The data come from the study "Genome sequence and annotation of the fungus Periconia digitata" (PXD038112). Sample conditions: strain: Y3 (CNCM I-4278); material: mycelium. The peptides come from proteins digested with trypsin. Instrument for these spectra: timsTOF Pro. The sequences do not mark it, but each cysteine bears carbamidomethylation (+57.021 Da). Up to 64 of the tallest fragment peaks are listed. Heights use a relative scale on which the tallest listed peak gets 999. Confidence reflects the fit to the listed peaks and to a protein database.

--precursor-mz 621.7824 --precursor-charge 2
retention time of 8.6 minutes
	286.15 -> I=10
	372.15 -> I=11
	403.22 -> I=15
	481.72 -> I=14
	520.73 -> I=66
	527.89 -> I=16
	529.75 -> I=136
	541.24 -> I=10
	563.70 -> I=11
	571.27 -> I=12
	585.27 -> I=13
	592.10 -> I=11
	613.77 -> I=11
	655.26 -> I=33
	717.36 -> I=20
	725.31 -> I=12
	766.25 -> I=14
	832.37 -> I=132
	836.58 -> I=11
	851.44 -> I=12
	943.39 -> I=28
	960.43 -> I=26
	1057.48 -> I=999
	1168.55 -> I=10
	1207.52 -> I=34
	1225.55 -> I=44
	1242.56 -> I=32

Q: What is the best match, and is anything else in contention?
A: GQPQDQADVER - 0.99

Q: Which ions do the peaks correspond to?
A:
y3: 403.22
y6: 717.36
y7: 832.37
y8: 960.43
y9: 1057.48
b7: 725.31
y2-H2O: 286.15
y5-H2O: 571.27
y8-NH3: 943.39
y9-NH3++: 520.73
prec: 1242.56
internal QDQ: 372.15
internal PQDQAD: 655.26

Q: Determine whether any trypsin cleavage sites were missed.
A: Missed sites: 0.

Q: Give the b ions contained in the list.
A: b7.